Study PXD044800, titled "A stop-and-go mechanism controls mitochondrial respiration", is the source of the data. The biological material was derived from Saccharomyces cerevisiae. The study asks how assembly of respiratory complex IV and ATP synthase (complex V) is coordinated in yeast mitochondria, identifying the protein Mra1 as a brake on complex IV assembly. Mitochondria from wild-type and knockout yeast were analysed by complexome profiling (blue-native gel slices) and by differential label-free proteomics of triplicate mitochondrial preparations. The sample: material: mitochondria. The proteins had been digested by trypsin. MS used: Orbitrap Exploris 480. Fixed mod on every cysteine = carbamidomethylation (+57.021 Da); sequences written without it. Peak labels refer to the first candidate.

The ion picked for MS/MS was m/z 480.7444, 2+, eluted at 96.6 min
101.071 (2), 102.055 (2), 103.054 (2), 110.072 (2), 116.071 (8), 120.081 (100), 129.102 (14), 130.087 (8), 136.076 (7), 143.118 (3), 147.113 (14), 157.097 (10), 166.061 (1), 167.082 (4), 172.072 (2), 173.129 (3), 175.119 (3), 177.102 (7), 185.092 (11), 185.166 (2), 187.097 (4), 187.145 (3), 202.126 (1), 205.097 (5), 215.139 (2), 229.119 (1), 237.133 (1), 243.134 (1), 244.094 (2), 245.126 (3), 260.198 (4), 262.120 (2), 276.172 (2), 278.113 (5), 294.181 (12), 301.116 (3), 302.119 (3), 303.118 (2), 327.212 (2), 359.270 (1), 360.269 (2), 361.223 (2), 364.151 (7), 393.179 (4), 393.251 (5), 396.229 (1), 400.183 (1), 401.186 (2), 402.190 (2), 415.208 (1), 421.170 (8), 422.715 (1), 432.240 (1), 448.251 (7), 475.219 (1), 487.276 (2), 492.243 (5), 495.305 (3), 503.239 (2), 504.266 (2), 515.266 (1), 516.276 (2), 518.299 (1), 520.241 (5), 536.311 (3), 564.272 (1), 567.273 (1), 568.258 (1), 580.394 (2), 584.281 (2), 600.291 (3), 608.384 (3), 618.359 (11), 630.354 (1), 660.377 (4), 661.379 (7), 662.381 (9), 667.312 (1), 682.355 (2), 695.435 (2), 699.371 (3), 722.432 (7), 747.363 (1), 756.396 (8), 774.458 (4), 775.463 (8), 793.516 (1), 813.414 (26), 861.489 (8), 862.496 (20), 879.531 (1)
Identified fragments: 120.081 imm. F; 129.102 y1-H2O; 130.087 y1-NH3; 136.076 imm. Y; 147.113 y1; 177.102 a2; 205.097 b2; 215.139 int. E(me)V-CO; 243.134 int. E(me)V; 262.120 b3; 276.172 y2-H2O; 278.113 int. GGY; 294.181 y2; 364.151 int. GYE(me); 393.251 y3; 421.170 int. GGYE(me); 518.299 y4-H2O; 536.311 y4; 667.312 b6; 682.355 y5-NH3; 699.371 y5; 756.396 y6; 813.414 y7
Best match: FGGYE(me)VFK
Confidence: probable, 90%
Other candidates: none close
Mods: methylation on E5
Molecular formula: C48H65N9O12
Precursor error: -1.1 ppm
Bond coverage: 7 of 7
Protein's organism: Saccharomyces cerevisiae
Measured neutral mass: 959.474 Da
Order taken from the database: none